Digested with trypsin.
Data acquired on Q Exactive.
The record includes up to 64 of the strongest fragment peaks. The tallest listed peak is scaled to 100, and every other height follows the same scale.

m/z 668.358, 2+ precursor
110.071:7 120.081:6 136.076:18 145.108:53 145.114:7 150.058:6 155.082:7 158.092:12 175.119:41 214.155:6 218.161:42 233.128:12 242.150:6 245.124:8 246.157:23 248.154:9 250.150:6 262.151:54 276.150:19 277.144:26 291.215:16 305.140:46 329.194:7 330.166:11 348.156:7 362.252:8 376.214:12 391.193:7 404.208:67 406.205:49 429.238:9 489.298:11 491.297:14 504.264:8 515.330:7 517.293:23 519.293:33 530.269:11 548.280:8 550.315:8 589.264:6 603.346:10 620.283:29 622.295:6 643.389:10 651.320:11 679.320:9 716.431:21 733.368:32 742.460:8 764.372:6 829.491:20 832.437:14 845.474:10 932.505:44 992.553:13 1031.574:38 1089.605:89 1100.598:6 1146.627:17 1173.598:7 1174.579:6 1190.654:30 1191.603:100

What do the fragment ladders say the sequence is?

A precursor at m/z 668.358 with charge 2+ means a neutral mass of 1334.701 Da.

y-ion ladder, read starting at the C-terminus, from H2O plus a proton (19.018):
y1 175.119: +156.101 = R
y2 262.151: +87.032 = S
y3 391.193: +129.042 = E
y5 603.346: +212.153 = a mass that would fit L/I + V
y6 716.431: +113.085 = L/I
y7 845.474: +129.043 = E
y8 932.505: +87.031 = S
y9 1031.574: +99.069 = V
Gap from the last y ion to MH+: 304.13 = C(+57.02) with the terminal +144.10

b ladder from the N-terminus, baseline proton = 1.007:
b1 305.140: +304.133 = C(+57.02) with the terminal +144.10
b2 404.208: +99.068 = V
b4 620.283: +216.075 = a mass that would fit D + T, or E + S
b5 733.368: +113.085 = L/I
b6 832.437: +99.069 = V

From b 832.437, y 391.193 and the neutral mass: 113.09 = L/I

Sequence matched: [iTRAQ4plex]-C[Carbamidomethyl]VSELVIESR (theoretical mass 1334.699 Da). The steps do not tell L from I, so the letters chosen there are not shown by the ladders.

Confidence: confident, 99%
Fragment matches:
145.108 cleaved tag
158.092 y1-NH3
175.119 y1
245.124 y2-NH3
262.151 y2
277.144 a1
305.140 b1
330.166 internal-SEL
376.214 a2
391.193 y3
404.208 b2
429.238 internal-VSEL
603.346 y5
620.283 b4
716.431 y6
733.368 b5
832.437 b6
845.474 y7
932.505 y8
1031.574 y9